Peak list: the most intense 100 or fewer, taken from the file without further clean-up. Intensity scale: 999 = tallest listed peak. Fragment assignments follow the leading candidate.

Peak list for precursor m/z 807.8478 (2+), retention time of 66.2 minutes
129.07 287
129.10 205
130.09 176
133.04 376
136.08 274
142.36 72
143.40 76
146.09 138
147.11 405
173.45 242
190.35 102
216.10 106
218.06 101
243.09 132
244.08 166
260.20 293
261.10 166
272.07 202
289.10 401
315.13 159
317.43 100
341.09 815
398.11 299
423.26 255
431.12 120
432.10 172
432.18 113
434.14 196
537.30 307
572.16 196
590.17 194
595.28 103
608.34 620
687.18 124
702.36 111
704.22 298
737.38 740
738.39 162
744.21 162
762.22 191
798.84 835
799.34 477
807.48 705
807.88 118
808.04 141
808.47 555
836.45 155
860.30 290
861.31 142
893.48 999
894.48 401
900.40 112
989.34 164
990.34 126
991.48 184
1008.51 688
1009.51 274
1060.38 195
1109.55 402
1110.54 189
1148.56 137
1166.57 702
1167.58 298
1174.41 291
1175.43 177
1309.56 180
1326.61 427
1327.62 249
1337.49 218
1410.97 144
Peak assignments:
147.11,y1
260.20,y2
423.26,y3
537.30,y4
608.34,y5
737.38,y6
836.45,y7
893.48,y8
1008.51,y9
1109.55,y10
1166.57,y11
1326.61,y12
289.10,b2
129.10,y1-H2O
130.09,y1-NH3
991.48,y9-NH3
1148.56,y11-H2O
1309.56,y12-NH3
272.07,b2-NH3
431.12,b3-H2O
432.10,b3-NH3
590.17,b5-NH3
704.22,b6-H2O
762.22,b7-NH3
860.30,b8-H2O
989.34,b9-H2O
1060.38,b10-H2O
1174.41,b11-H2O
1175.43,b11-NH3
1337.49,b12-H2O
261.10,a2
798.84,prec-H2O(2+)
315.13,internal EAN
434.14,internal C(+57.02)GTD
133.04,immonium C(cam)
136.08,immonium Y
738.39,y6 13C
799.34,prec-H2O(2+) 13C
861.31,b8-H2O 13C
990.34,b9-H2O 13C
1009.51,y9 13C
1167.58,y11 13C
1327.62,y12 13C
Putative peptide: QC(+57.02)C(+57.02)GTDGVEANYIK
Posterior probability: 0.99
PTMs: carbamidomethylation on C2 and carbamidomethylation on C3 | Backbone bonds with an ion: 12 of 13 | From protein: Splicing factor 3B subunit 1 (SF3B1, O75533) | Protein positions: 794-807 | Organism: Homo sapiens | Neutral mass: 1613.681 Da

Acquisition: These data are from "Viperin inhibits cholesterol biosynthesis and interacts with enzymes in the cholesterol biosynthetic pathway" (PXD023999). The sample was prepared from Homo sapiens. Experimental condition: strain: HEK293T; material: cells; genotype: 3x-FLAG empty vector; treatment: anti-FLAG pull-down; extract: anti-FLAG immunoprecipitation. Cleavage enzyme: trypsin. Peptides were fragmented with HCD and the spectra were recorded on Orbitrap Fusion.